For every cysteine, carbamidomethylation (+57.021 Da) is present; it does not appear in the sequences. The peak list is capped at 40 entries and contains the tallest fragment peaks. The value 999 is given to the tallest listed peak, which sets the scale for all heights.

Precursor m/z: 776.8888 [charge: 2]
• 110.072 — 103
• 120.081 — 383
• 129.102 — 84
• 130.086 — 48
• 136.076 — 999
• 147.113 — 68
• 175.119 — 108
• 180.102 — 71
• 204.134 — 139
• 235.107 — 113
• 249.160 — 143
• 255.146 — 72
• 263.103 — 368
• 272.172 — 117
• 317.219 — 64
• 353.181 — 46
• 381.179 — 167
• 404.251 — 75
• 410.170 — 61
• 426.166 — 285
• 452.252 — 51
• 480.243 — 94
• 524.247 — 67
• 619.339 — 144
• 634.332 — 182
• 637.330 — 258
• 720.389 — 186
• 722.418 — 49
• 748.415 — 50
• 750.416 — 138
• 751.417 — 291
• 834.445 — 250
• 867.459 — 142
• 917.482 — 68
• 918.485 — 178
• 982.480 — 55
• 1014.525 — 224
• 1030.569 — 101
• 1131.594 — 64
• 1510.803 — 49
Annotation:
147.113 y1+ +K
204.134 y2+ +G
317.219 y3+ +I
404.251 y4+ +S
619.339 y7+ +GGT
720.389 y8+ +T
867.459 y9+ +F
1014.525 y10+ +F
263.103 b2+ +FD
426.166 b3+ +Y
129.102 y1-H2O+
130.086 y1-NH3+
637.330 y12-NH3++
235.107 a2+
120.081 immonium F
136.076 immonium Y
Leading candidate: FDYIFFTGGTSIGK
Match probability: 99%
Other possibilities: none in contention
PTMs: none | Mass error: +1.4 ppm | Bonds covered: 10 of 13 | Measured neutral mass: 1551.763 Da

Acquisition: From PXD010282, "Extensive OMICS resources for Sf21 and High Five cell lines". The study's record names Spodoptera frugiperda and Trichoplusia ni. Recorded for this sample: strain: Sf21; material: cells; extract: tryptic peptides, high pH reversed-phase prefractionated; method: MaxQuant Andromeda peak list, HCD FTMS. Enzymatic digestion was performed using trypsin. Where isotope peaks gave a fragment's charge, it was converted to its singly charged m/z.